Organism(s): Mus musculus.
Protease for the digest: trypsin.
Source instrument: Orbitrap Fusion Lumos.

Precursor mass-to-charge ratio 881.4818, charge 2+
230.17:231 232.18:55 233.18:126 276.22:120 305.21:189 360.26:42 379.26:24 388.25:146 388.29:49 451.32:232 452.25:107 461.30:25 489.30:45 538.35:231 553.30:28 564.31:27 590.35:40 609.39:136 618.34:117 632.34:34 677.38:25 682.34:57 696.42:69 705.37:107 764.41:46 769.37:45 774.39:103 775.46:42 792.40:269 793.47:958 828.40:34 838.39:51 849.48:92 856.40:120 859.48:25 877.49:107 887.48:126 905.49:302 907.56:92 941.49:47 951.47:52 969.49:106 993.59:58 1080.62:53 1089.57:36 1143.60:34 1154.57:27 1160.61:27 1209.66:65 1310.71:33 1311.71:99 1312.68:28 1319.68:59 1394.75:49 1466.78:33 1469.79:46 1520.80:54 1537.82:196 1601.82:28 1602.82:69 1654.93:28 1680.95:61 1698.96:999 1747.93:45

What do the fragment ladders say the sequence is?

The precursor m/z of 881.4818 at charge 2+ translates to a neutral mass of 1760.949 Da.

The y series goes from the C-terminus, and its starting value is water plus a proton (19.018):
y1 451.32: +432.30 = K(+304.21)
y2 538.35: +87.03 = S
y3 609.39: +71.04 = A
y4 696.42: +87.03 = S
y5 793.47: +97.05 = P
y7 993.59: +200.12 = maybe L/I + S, or T + V; order not shown
y8 1080.62: +87.03 = S
y9 1209.66: +129.04 = E
y10 1310.71: +101.05 = T
Last y -> MH+ (whole peptide): 451.25 = M(+15.99) with the terminal +304.21

The b ladder begins at 1.007 (a proton) and is read from the N-terminus:
b1 452.25: +451.24 = M(+15.99) with the terminal +304.21
b2 553.30: +101.05 = T
b3 682.34: +129.04 = E
b4 769.37: +87.03 = S
b5 856.40: +87.03 = S
b6 969.49: +113.09 = L/I

matched_peptide = [TMTpro]-M[Oxidation]TESSLPSASK[TMTpro]; calculated_mass = 1760.948 Da. These steps cannot tell L from I.

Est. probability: 99%
Explained peaks: 451.32 (y_1); 538.35 (y_2); 609.39 (y_3); 696.42 (y_4); 793.47 (y_5); 993.59 (y_7); 1080.62 (y_8); 1209.66 (y_9); 1310.71 (y_10); 452.25 (b_1); 553.30 (b_2); 682.34 (b_3); 769.37 (b_4); 856.40 (b_5); 969.49 (b_6); 775.46 (y_5-18); 489.30 (b_2-64); 618.34 (b_3-64); 705.37 (b_4-64); 792.40 (b_5-64); 838.39 (b_5-18); 905.49 (b_6-64); 951.47 (b_6-18); 1089.57 (b_8-64); 1160.61 (b_9-64); 828.40 (a_5); 941.49 (a_6); 849.48 (parent-64^2+); 305.21 (tag ion)